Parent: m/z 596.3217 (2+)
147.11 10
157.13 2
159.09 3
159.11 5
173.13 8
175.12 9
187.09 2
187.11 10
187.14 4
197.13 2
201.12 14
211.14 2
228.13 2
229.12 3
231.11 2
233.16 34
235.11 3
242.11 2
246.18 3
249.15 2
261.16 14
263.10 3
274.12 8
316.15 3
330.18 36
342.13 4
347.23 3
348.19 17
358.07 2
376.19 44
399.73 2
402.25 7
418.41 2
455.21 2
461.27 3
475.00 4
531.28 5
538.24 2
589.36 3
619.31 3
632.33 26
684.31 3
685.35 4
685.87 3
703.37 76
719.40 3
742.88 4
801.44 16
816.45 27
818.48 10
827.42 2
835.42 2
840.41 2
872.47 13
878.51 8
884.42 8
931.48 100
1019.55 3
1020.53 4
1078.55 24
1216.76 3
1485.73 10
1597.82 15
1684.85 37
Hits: {"IFDIATELNR": 0.99}
Calculated monoisotopic mass: 1190.6295 Da
Mass error: -0.6 ppm
Intensity explained: 60%
Bonds covered: 8 of 9
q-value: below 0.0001
Taxon: Homo sapiens
Order not shown by the fragments: L8-N9
Explained peaks:
147.11 10 unassigned
157.13 2 unassigned
159.09 3 unassigned
159.11 5 unassigned
173.13 8 unassigned
175.12 9 y_1
187.09 2 unassigned
187.11 10 unassigned
187.14 4 unassigned
197.13 2 unassigned
201.12 14 int DI-CO
211.14 2 unassigned
228.13 2 int LN
229.12 3 int DI
231.11 2 unassigned
233.16 34 a_2
235.11 3 int FD-CO
242.11 2 unassigned
246.18 3 unassigned
249.15 2 unassigned
261.16 14 b_2
263.10 3 int FD
274.12 8 unassigned
316.15 3 unassigned
330.18 36 unassigned
342.13 4 unassigned
347.23 3 unassigned
348.19 17 a_3
358.07 2 unassigned
376.19 44 b_3
399.73 2 y_7-H2O(2+)
402.25 7 y_3
418.41 2 unassigned
455.21 2 unassigned
461.27 3 unassigned
475.00 4 unassigned
531.28 5 y_4
538.24 2 unassigned
589.36 3 unassigned
619.31 3 unassigned
632.33 26 y_5
684.31 3 unassigned
685.35 4 y_6-H2O
685.87 3 unassigned
703.37 76 y_6
719.40 3 unassigned
742.88 4 unassigned
801.44 16 unassigned
816.45 27 y_7
818.48 10 unassigned
827.42 2 unassigned
835.42 2 unassigned
840.41 2 unassigned
872.47 13 unassigned
878.51 8 unassigned
884.42 8 unassigned
931.48 100 y_8
1019.55 3 unassigned
1020.53 4 unassigned
1078.55 24 y_9
1216.76 3 unassigned
1485.73 10 unassigned
1597.82 15 unassigned
1684.85 37 unassigned

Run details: The sample comes from Homo sapiens. The sample: strain: HCT116; material: cells; treatment: doxorubicin and biotin; dose: doxorubicin 1 µM; biotin 50 µM; time: 24 h; medium: McCoy's 5A with dialyzed FBS; extract: streptavidin enrichment of biotinylated proteins. Protease: trypsin. Spectra from Q Exactive. Fragments with a clear isotope pattern were recalculated as singly charged ions.